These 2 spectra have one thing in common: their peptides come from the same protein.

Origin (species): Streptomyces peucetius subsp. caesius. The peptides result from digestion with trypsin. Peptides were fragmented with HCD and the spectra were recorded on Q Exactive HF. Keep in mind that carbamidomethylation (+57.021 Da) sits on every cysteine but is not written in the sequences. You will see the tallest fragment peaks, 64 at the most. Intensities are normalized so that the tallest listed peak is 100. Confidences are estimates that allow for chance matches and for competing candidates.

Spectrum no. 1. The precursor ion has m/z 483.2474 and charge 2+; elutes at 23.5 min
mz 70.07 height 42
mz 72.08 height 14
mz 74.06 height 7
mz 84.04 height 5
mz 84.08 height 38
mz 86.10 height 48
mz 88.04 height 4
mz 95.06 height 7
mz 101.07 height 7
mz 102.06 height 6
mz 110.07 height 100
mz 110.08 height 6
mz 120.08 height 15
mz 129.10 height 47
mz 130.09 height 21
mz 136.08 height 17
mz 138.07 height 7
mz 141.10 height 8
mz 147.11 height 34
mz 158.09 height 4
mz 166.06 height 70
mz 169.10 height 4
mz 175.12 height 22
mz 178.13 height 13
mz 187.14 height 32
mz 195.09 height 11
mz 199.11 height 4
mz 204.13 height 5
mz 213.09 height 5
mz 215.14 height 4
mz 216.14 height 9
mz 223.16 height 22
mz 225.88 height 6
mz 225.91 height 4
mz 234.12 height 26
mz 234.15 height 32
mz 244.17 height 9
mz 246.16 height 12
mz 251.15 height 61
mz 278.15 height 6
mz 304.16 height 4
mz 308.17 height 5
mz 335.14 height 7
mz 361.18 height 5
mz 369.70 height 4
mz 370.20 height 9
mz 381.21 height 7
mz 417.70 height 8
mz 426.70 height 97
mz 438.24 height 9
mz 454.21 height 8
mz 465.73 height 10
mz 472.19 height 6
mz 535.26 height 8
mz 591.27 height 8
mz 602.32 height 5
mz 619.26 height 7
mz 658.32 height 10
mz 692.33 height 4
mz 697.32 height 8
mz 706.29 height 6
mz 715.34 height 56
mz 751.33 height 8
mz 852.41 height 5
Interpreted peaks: 147.11 (y(1)), 234.15 (y(2)), 381.21 (y(3)), 438.24 (y(4)), 658.32 (y(6)), 715.34 (y(7)), 852.41 (y(8)), 426.70 (y(8)(2+)), 251.15 (b(2)), 308.17 (b(3)), 129.10 (y(1)-18), 130.09 (y(1)-17), 216.14 (y(2)-18), 417.70 (y(8)-18(2+)), 223.16 (a(2)), 195.09 (internal HG), 335.14 (internal GGYG), 84.08 (imm(K-17)), 86.10 (imm(L/I)), 110.07 (imm(H)), 120.08 (imm(F)), 136.08 (imm(Y))
Leading candidate: IHGGYGFSK
Chance of being right: 99%

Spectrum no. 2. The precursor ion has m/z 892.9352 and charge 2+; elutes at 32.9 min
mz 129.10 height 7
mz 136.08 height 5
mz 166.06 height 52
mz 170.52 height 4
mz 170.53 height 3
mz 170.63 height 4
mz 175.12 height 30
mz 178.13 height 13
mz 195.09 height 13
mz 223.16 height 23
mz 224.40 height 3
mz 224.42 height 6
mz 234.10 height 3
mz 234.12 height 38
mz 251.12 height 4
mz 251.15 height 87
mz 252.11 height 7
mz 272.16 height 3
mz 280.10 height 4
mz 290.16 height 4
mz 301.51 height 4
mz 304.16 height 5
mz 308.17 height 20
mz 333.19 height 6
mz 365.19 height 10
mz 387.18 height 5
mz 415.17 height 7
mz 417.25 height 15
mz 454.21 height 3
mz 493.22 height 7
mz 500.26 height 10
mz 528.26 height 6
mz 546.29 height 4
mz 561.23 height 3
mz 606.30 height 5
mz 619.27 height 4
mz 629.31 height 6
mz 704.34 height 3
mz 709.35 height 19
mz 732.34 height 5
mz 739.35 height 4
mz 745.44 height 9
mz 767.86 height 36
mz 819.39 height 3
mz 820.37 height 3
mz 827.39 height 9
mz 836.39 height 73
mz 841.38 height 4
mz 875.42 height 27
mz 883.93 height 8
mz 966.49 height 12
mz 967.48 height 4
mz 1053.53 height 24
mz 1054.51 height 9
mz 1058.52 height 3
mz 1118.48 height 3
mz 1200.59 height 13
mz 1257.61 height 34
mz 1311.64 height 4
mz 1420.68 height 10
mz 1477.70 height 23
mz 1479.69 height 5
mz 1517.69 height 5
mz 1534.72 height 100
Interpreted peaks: 175.12 (y(1)), 304.16 (y(2)), 417.25 (y(3)), 546.29 (y(4)), 709.35 (y(5)), 966.49 (y(7)), 1053.53 (y(8)), 1200.59 (y(9)), 1257.61 (y(10)), 629.31 (y(10)(2+)), 1420.68 (y(11)), 1477.70 (y(12)), 739.35 (y(12)(2+)), 1534.72 (y(13)), 767.86 (y(13)(2+)), 836.39 (y(14)(2+)), 251.15 (b(2)), 308.17 (b(3)), 365.19 (b(4)), 528.26 (b(5)), 732.34 (b(7)), 819.39 (b(8)), 1517.69 (y(13)-17), 827.39 (y(14)-18(2+)), 290.16 (b(3)-18), 223.16 (a(2)), 500.26 (a(5)), 883.93 (precursor-18(2+)), 195.09 (internal HG), 252.11 (internal HGG), 415.17 (internal HGGY), 136.08 (imm(Y))
Leading candidate: IHGGYGFSKEYEIER
Chance of being right: 99%

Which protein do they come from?
Acyl-CoA dehydrogenase family protein (OGH68_31125, A0ABY6IES5).

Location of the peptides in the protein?
IHGGYGFSK (353-361), IHGGYGFSKEYEIER (353-367).

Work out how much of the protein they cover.
The protein has 401 residues and they cover 15 of them (4%).